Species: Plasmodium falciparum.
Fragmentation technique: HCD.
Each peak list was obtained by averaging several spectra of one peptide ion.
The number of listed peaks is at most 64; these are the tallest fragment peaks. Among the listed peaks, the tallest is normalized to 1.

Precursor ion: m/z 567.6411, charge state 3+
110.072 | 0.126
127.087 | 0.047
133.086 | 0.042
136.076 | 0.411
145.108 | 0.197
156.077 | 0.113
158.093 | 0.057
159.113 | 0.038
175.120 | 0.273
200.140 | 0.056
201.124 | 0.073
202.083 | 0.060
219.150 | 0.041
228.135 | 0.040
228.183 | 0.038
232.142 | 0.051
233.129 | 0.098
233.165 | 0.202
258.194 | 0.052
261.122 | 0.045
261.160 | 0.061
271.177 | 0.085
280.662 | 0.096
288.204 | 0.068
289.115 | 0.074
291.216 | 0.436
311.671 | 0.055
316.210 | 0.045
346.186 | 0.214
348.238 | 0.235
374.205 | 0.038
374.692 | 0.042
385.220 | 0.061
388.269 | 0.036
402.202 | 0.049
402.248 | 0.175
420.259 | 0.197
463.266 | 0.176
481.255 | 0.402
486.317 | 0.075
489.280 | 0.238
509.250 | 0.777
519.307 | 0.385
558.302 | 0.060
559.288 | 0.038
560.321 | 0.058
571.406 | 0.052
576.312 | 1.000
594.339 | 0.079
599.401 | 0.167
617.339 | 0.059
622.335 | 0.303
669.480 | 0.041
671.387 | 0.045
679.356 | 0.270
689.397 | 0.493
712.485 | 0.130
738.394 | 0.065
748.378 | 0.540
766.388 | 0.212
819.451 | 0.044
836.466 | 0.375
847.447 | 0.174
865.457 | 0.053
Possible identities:
  [iTRAQ4plex]-SNYLGSVFLSSNIR, 0.99
Modified residues: an iTRAQ 4-plex tag on the N-terminus
Explained intensity: 71%
Bonds covered: 13 of 13
Protein's organism: Plasmodium falciparum
Order not fixed by the main ion series: none
Peak annotations:
175.120 y1
288.204 y2
402.248 y3
489.280 y4
576.312 y5
689.397 y6
836.466 y7
232.142 b1
346.186 b2
509.250 b3
622.335 b4
679.356 b5
766.388 b6
865.457 b7
158.093 y1-NH3
271.177 y2-NH3
385.220 y3-NH3
558.302 y5-H2O
559.288 y5-NH3
671.387 y6-H2O
748.378 b6-H2O
847.447 b7-H2O
481.255 a3
594.339 a4
738.394 a6
200.140 NI-CO internal
201.124 LS internal
202.083 SN internal
228.135 NI internal
233.165 FL-CO internal
261.160 FL internal
289.115 SSN internal
402.202 LSSN internal
136.076 imm. Y
145.108 tag ion